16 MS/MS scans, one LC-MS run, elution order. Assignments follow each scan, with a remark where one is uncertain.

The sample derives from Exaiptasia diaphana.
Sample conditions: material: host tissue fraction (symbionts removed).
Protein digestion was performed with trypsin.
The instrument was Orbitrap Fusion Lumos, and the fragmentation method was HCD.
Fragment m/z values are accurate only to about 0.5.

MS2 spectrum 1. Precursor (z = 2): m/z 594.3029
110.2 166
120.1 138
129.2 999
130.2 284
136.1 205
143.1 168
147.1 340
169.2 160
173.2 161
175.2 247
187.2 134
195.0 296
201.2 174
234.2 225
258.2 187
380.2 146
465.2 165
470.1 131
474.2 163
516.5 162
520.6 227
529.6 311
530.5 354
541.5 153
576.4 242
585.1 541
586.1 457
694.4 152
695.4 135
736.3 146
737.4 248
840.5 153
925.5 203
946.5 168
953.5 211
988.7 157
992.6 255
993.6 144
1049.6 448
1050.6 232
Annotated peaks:
136.1: imm(Y)
175.2: y1
195.0: b2
380.2: b4
585.1: prec-H2O^2+
694.4: y5
992.6: y8
993.6: y8 isotope
1049.6: y9
1050.6: y9 isotope
Top hit: HGNAIYLNER selected as M+1 - 99%
PTMs: none | Share of listed intensity explained: 28% | Organism: Exaiptasia diaphana

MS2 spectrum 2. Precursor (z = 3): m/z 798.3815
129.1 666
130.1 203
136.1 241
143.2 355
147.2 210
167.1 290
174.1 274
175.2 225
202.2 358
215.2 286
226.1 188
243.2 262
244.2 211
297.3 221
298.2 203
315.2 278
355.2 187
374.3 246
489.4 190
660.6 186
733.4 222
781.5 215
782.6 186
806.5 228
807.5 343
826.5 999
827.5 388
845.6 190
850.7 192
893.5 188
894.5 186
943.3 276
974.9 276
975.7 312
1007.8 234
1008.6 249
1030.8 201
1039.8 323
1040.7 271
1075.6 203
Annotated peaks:
129.1: y1-H2O
136.1: imm(Y)
147.2: y1
174.1: a2
202.2: b2
297.3: b3-H2O
315.2: b3
374.3: y3
489.4: y4
733.4: y6
974.9: y16^2+
1030.8: y17-H2O^2+
1039.8: y17^2+
1075.6: y9
Top hit: NSLESYAYNM(ox)KQTIEDDKVK selected as M+1 - 85%
PTMs: oxidation on M10 | Share of listed intensity explained: 36% | Organism: Exaiptasia diaphana

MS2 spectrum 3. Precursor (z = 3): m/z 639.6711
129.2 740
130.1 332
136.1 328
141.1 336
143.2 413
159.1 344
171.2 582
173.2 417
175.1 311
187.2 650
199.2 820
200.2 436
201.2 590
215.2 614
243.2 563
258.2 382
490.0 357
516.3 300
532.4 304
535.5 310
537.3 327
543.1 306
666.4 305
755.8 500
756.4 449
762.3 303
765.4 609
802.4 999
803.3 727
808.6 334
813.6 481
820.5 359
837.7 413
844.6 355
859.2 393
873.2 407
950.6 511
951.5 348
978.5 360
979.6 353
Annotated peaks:
129.2: y1-H2O
215.2: a2
243.2: b2
516.3: y14^3+
532.4: y4
802.4: y15^2+
837.7: y16^2+
844.6: y7
Top hit: IEAGEGTETAIAQIKQEK selected as M+1 - 90%
PTMs: none | Share of listed intensity explained: 24% | Organism: Exaiptasia diaphana

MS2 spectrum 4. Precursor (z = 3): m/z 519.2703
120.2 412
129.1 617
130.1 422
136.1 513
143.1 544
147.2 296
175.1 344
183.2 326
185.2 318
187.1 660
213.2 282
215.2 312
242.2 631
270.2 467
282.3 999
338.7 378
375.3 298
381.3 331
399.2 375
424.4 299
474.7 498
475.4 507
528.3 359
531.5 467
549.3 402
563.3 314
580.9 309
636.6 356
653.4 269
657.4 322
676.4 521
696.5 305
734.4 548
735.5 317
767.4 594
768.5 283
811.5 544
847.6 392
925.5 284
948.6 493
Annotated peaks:
136.1: imm(Y)
175.1: y1
270.2: y2-H2O
282.3: b4^2+
338.7: b5^2+
375.3: y3
563.3: b4
653.4: y5
676.4: b5
767.4: y6
768.5: y6 isotope
Top hit: H(cam)RPDLINYDSLR - 40%; else (cam)-HRPDLINYDSLR - 20%; else HRPD(cam)LINYDSLR - 10%
Localization is not certain.

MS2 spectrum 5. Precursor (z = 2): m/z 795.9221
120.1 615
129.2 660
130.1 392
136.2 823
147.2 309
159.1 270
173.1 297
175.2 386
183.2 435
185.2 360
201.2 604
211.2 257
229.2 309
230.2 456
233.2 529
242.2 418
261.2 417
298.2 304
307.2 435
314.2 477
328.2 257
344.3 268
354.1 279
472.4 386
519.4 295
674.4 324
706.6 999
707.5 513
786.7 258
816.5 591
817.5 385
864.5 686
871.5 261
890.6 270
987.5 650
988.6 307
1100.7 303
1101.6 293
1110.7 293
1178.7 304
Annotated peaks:
120.1: imm(F)
129.2: y1-H2O
147.2: y1
233.2: a2
261.2: b2
307.2: y2
344.3: b3-H2O
472.4: b4-H2O
519.4: y4
786.7: prec-H2O^2+
816.5: y7
817.5: y7 isotope
871.5: b8
987.5: y9
988.6: y9 isotope
1100.7: y10
Top hit: LFTQIGNPAEVIC(cam)K selected as M+1 - 99%
PTMs: carbamidomethylation on C13 | Share of listed intensity explained: 40% | Organism: Exaiptasia diaphana

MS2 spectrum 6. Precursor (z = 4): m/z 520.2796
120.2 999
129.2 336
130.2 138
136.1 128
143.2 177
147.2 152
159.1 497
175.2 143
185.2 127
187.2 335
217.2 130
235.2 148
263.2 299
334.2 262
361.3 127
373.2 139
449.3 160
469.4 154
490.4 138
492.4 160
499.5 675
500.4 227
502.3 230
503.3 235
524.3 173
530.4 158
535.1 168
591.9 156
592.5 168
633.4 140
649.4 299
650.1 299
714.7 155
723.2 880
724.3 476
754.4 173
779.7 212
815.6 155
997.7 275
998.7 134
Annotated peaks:
120.2: imm(F)
129.2: y1-H2O
147.2: y1
159.1: a2
187.2: b2
334.2: b3
449.3: b4
490.4: y9-H2O^2+
499.5: y9^2+
502.3: b5-H2O
530.4: y5
535.1: y10^2+
591.9: y11^2+
633.4: b6
649.4: y12^2+
723.2: y13^2+
779.7: y14^2+
997.7: y9
998.7: y9 isotope
Top hit: DAFDALFDNAPEKLGVVKK selected as M+1 - 99%
PTMs: none | Share of listed intensity explained: 61% | Organism: Exaiptasia diaphana

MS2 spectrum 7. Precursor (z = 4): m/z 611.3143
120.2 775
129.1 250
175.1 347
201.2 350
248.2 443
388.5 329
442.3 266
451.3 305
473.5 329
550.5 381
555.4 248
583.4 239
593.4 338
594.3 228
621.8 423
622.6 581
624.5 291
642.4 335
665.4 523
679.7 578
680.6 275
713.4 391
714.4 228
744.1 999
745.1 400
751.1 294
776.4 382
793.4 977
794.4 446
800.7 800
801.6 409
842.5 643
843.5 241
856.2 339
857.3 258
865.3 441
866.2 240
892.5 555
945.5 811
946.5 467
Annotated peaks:
175.1: y1
442.3: b4
555.4: b5
621.8: y10^2+
624.5: b6-H2O
642.4: b6
679.7: y11^2+
713.4: b7
714.4: b7 isotope
744.1: y12^2+
800.7: y13^2+
842.5: b8
843.5: b8 isotope
856.2: b15^2+
865.3: y14^2+
Top hit: RVGELSAELEDLRNQLEQADR selected as M+1 - 98%
PTMs: none | Share of listed intensity explained: 38%

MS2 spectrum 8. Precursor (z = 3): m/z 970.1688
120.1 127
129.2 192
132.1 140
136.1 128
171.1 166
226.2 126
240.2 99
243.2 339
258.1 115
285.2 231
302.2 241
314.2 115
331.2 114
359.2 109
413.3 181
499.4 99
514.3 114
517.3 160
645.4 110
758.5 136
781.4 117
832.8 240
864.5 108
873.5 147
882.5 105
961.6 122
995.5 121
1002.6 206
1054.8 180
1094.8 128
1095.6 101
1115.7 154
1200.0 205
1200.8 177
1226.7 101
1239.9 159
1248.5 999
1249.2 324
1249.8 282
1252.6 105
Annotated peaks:
129.2: y1-H2O
171.1: b2
258.1: y2-NH3
285.2: b3
413.3: b4
499.4: y4-H2O
517.3: y4
645.4: y5
758.5: y6
832.8: y22^3+ or b16^2+
873.5: y7
1002.6: y8
1094.8: y19^2+
1115.7: y9
1200.0: y21^2+
1226.7: y10-NH3
1248.5: y22^2+
Top hit: VANQPPIGTDAETIEQQIEDLKELQK selected as M+1 - 90%
PTMs: none | Share of listed intensity explained: 50% | Organism: Exaiptasia diaphana

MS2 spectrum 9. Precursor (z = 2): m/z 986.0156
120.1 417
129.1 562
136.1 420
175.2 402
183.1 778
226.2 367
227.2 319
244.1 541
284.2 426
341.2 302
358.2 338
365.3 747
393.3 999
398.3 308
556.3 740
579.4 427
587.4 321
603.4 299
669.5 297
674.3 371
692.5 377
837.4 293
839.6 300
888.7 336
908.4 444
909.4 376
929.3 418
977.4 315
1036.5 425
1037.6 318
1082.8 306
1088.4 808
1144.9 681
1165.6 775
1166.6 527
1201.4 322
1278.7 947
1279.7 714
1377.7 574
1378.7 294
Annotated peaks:
136.1: imm(Y)
175.2: y1
183.1: a2
603.4: y5
674.3: y6
692.5: b7
837.4: y7
908.4: y8
929.3: y17^2+
1036.5: y9
1037.6: y9 isotope
1165.6: y10
1166.6: y10 isotope
1278.7: y11
1279.7: y11 isotope
1377.7: y12
1378.7: y12 isotope
Top hit: LPEGPVVLEQAYAAVEER selected as M+1 - 99%
PTMs: none | Share of listed intensity explained: 44%

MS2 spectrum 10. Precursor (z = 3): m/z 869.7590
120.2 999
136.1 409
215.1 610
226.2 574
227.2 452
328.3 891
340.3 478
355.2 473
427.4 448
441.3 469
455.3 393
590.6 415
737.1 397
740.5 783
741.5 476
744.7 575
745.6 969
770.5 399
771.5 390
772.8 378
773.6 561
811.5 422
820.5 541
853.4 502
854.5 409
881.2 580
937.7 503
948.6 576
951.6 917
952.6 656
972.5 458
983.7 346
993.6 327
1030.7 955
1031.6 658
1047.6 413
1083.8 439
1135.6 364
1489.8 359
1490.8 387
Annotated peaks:
120.2: imm(F)
136.1: imm(Y)
745.6: y12^2+
770.5: b8
853.4: b9-H2O
972.5: y8
983.7: b18-H2O^2+
1135.6: y9
1489.8: y12
1490.8: y12 isotope
Top hit: NPDGTVSVTFVPQEYGEYYLTVK selected as M+1 - 60%

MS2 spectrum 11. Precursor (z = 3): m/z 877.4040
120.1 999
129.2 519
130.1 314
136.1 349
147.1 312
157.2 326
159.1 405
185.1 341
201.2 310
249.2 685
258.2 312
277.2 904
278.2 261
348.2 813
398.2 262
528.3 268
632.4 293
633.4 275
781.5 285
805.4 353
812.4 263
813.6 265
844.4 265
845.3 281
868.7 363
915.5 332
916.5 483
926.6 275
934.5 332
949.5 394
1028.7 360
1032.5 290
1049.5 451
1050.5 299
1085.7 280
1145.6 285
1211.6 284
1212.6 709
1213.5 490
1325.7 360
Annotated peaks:
120.1: imm(F)
129.2: y1-H2O
136.1: imm(Y)
147.1: y1
159.1: imm(W)
249.2: a2
277.2: b2
348.2: b3
805.4: y7
813.6: y13^2+
916.5: y8-H2O
934.5: y8
1028.7: y17^2+
1032.5: y9-NH3
1049.5: y9
1050.5: y9 isotope
1212.6: y10
1213.5: y10 isotope
1325.7: y11
Top hit: FEAILDDAENWLYDEGEEQSKK selected as M+1 - 90%
PTMs: none | Share of listed intensity explained: 60% | Organism: Exaiptasia diaphana

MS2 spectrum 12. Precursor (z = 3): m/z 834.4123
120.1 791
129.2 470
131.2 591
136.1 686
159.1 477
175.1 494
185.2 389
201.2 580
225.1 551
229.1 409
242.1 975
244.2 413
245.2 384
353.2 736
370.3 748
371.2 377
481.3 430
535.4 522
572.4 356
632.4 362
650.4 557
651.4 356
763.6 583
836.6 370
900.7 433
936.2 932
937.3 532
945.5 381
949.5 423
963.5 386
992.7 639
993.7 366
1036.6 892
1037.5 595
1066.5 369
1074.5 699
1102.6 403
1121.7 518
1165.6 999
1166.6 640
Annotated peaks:
120.1: imm(F)
136.1: imm(Y)
159.1: imm(W)
175.1: y1
242.1: b2
370.3: b3
535.4: y4
650.4: y5
763.6: y6
900.7: y14^2+
936.2: y15^2+
949.5: y7
992.7: y16^2+
1036.6: y8
1037.5: y8 isotope
1066.5: y17^2+
1165.6: y9
1166.6: y9 isotope
Top hit: LQQFIAEYNDIESWLDMTKR selected as M+1 - 95%
PTMs: none | Share of listed intensity explained: 54%

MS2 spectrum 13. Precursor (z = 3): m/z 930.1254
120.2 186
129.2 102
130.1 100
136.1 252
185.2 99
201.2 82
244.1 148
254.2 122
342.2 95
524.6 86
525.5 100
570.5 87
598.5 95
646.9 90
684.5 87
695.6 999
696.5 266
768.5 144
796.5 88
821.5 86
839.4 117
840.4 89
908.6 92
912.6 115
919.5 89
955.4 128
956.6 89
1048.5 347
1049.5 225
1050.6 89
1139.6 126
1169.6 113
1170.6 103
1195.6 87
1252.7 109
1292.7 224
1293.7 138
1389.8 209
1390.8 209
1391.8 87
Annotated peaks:
120.2: imm(F)
136.1: imm(Y)
598.5: y10^2+
646.9: y11^2+
695.6: y12^2+
768.5: b7
821.5: b8-H2O
839.4: b8
1048.5: y9
1049.5: y9 isotope
1195.6: y10
1292.7: y11
1293.7: y11 isotope
1389.8: y12
1390.8: y12 isotope
Top hit: FFTGSLDAPVISYPPFPGNEAEYLR selected as M+1 - 90%
PTMs: none | Share of listed intensity explained: 56% | Organism: Exaiptasia diaphana

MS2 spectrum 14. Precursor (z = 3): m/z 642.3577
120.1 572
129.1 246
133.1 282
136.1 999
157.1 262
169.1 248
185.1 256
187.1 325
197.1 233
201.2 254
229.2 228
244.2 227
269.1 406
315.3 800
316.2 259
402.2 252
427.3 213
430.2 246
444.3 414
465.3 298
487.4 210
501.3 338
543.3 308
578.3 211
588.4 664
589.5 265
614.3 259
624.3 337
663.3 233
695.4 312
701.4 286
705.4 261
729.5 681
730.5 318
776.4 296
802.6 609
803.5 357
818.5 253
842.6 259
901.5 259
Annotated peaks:
120.1: imm(F)
136.1: imm(Y)
157.1: a2 or y1-H2O
185.1: b2
244.2: a3 or y4^2+
487.4: y4
588.4: y5
589.5: y5 isotope
614.3: b6
695.4: b7-H2O
701.4: y6
802.6: y7
803.5: y7 isotope
901.5: y8
Top hit: ALSLNDVYFVTITQAIR selected as M+1 - 90%
PTMs: none | Share of listed intensity explained: 40% | Organism: Exaiptasia diaphana

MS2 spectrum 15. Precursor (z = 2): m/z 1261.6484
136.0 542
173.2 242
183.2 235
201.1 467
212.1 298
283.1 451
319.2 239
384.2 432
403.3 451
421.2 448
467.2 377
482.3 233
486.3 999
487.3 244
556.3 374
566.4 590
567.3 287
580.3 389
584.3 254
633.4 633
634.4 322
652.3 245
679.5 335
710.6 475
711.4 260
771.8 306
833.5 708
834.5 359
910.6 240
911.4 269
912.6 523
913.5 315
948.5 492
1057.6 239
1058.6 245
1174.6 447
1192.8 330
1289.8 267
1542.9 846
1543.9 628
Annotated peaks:
136.0: imm(Y)
173.2: a2
183.2: b2-H2O
201.1: b2
403.3: b4-H2O
421.2: b4
486.3: y4
487.3: y4 isotope
556.3: a5
566.4: b5-H2O
567.3: b5-H2O isotope
584.3: b5
633.4: y5
634.4: y5 isotope
833.5: y7
834.5: y7 isotope
948.5: y8
1058.6: b10-H2O
1174.6: y10
1289.8: y11
1542.9: y14
1543.9: y14 isotope
Top hit: TVYGYLPNAPGVDLIDAEFPLEK selected as M+1 - 99%
PTMs: none | Share of listed intensity explained: 63% | Organism: Exaiptasia diaphana

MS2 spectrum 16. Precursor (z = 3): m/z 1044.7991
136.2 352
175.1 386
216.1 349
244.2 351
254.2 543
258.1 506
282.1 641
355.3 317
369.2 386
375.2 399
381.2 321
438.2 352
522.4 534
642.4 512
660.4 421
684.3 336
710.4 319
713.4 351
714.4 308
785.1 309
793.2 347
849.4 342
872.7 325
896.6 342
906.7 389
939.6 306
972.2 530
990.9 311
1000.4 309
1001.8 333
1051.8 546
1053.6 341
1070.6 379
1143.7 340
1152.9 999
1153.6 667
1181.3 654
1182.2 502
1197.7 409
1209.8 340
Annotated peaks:
375.2: y3
522.4: y4
660.4: b7
849.4: y7
906.7: y8
1053.6: y9
Top hit: DASGETVLTIEGPC(cam)C(cam)PC(cam)AC(cam)FGDVLFEVK selected as M+1 - 90%
PTMs: carbamidomethylation on C14, carbamidomethylation on C15, carbamidomethylation on C17 and carbamidomethylation on C19 | Share of listed intensity explained: 15% | Organism: Exaiptasia diaphana